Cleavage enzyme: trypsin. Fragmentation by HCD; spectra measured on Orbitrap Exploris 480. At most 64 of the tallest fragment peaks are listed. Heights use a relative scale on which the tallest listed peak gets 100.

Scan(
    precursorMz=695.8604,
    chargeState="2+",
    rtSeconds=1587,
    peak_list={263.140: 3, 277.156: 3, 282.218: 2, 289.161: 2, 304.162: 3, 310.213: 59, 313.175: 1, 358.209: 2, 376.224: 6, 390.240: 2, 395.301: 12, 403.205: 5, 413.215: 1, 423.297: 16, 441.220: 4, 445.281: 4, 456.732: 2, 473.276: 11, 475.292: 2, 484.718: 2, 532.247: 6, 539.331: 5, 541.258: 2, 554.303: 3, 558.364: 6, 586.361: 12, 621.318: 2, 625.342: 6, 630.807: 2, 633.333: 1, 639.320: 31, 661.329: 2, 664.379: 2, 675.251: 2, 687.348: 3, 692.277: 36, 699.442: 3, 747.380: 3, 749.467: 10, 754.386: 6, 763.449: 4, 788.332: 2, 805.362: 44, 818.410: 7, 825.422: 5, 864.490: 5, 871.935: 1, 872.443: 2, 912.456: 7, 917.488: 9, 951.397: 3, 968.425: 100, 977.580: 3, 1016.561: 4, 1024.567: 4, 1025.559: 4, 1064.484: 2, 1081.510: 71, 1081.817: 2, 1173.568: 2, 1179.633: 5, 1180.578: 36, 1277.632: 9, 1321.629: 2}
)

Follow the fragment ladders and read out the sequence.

Given a precursor m/z of 695.8604 and a charge of 2+, the neutral mass equals 1389.706 Da.

y ladder, read from the C-terminal end, beginning with water plus a proton (19.018):
y2 289.161: +270.143 = maybe N + R; order not shown
y3 403.205: +114.044 = N
y4 532.247: +129.042 = E
y5 692.277: +160.030 = C(+57.02)
y6 805.362: +113.085 = L/I
y7 968.425: +163.063 = Y
y8 1081.510: +113.085 = L/I
y9 1180.578: +99.068 = V
y10 1277.632: +97.054 = P
Spacing between the final y ion and MH+: 113.08 = L/I

b ions: N-terminus first, starting mass one proton (1.007):
b(n) 310.213: +309.206 = a gap of unknown composition
b(n) 423.297: +113.084 = L/I
b(n) 586.361: +163.064 = Y
b(n) 699.442: +113.081 = L/I

These singly charged ions give only part of the sequence: LPVLYLC(cam)EN<270.143>. Read L as L or I.

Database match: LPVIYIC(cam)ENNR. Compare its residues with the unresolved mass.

NR accounts for the 270.143 gap (calc. 270.144).
Its calculated mass is 1389.707 Da, and the precursor gives 1389.706.

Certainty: near certain
Explained peaks: 277.16 (internal IY), 282.22 (a3), 289.16 (y2), 310.21 (b3), 376.22 (internal VIY), 390.24 (internal IYI), 395.30 (a4), 403.21 (y3), 423.30 (b4), 473.28 (internal PVIY), 484.72 (y7++), 532.25 (y4), 541.26 (y8++), 558.36 (a5), 586.36 (b5), 630.81 (y10-NH3++), 639.32 (y10++), 675.25 (y5-NH3), 687.35 (p-NH3++), 692.28 (y5), 699.44 (b6), 788.33 (y6-NH3), 805.36 (y6), 951.40 (y7-NH3), 968.43 (y7), 1064.48 (y8-NH3), 1081.51 (y8), 1180.58 (y9), 1277.63 (y10)
Probably co-isolated: IGAVHSVVFGGFSAEALHER/3 at m/z 695.03, with 304.16 (y2), 441.22 (y3), 554.30 (y4), 625.34 (y5), 664.38 (b7), 754.39 (y6), 763.45 (b8), 825.42 (y7), 912.46 (y8), 1173.57 (y11)